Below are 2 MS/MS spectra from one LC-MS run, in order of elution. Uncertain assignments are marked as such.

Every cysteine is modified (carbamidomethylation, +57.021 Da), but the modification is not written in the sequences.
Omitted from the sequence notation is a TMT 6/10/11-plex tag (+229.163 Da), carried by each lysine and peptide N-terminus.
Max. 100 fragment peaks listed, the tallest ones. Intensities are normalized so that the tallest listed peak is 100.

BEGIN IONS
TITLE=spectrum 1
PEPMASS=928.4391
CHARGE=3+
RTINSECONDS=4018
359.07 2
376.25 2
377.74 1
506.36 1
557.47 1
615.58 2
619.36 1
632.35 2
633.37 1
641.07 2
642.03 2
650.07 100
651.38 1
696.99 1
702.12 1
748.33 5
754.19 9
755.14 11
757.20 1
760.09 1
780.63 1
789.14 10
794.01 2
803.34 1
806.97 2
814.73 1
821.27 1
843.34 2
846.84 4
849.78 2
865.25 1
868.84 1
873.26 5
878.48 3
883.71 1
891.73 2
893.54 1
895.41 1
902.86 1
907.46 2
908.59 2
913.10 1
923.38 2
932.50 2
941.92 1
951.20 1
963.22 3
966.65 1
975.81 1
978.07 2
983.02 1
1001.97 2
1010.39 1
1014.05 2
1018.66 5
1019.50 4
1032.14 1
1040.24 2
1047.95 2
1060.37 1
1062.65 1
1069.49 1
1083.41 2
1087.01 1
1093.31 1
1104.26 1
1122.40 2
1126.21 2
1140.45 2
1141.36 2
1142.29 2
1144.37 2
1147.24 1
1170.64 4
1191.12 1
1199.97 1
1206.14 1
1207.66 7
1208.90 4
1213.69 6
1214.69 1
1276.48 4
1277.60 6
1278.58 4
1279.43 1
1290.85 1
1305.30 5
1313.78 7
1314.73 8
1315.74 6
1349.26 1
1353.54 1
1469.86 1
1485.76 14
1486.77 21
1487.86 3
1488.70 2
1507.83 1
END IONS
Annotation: y_10²⁺ (789.14); b_10²⁺ (754.19); b_8 (1207.66); b_4 (748.33); y_14²⁺ (1018.66); y_8 (1276.48); y_11²⁺ (846.84); y_1 (376.25)
Candidate: EFLESQEDYDPCWSLQEK with a sodium ion in place of a proton (+21.982 Da) (unlocalised)
Probability: 0.40

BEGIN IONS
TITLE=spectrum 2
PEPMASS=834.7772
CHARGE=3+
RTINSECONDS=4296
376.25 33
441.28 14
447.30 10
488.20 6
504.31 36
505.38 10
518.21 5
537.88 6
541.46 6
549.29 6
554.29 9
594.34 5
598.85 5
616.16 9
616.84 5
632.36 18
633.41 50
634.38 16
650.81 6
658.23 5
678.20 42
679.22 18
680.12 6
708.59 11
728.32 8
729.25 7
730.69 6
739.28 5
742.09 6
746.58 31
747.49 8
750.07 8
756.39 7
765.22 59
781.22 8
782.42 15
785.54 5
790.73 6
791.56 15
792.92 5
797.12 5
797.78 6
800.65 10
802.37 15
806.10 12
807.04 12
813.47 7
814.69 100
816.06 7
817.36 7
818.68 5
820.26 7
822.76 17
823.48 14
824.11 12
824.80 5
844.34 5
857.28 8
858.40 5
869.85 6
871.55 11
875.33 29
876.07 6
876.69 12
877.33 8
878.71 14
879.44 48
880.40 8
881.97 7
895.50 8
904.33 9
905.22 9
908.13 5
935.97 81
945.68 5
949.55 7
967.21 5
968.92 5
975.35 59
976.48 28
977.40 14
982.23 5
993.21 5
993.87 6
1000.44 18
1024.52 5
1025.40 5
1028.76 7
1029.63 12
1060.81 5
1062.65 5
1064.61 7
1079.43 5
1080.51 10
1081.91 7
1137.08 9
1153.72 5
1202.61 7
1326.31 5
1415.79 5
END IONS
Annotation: b_13²⁺ (814.69); b_15²⁺ (935.97); b_12²⁺ (765.22); b_7 (975.35); y_3 (633.41); b_4 (678.20); y_2 (504.31); y_1 (376.25); y_4 (746.58); y_5 (875.33); b_7 13C (976.48); b_4 13C (679.22); b_16²⁺ (1000.44); y_3 13C (634.38); b_14²⁺ (878.71); b_11²⁺ (708.59); y_2 13C (505.38); b_6 (904.33); y_4 13C (747.49); y_8 (1202.61); b_10²⁺ (650.81); b_3 (549.29); b_11 (1415.79); b_9²⁺ (594.34)
Candidate: STMEPEAPDLDLVEIEQK
Probability: 0.99
PTMs: only the fixed ones
Calculated monoisotopic mass: 2501.2977 Da

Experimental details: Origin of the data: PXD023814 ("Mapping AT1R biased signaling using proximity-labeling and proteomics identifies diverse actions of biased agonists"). Taxonomy: Homo sapiens. Doxycycline-induced AT1R-APEX cells, biotin-phenol/H2O2 labeling, TCA precipitation, streptavidin enrichment, LysC/trypsin on-bead digestion, SL-TMT labeling and pooling, Sep-Pak C18; Orbitrap Fusion / Fusion Lumos LC-MS/MS. The sample: material: cells (streptavidin-enriched proximity-labeled proteins); genotype: doxycycline-inducible AT1R-APEX overexpression; extract: biotin-streptavidin enrichment; method: TMT multiplexed labeling, Orbitrap. Enzyme used for proteolysis: trypsin. Fragmentation was carried out by CID. Low-resolution MS/MS; allow 0.5 m/z on fragment masses.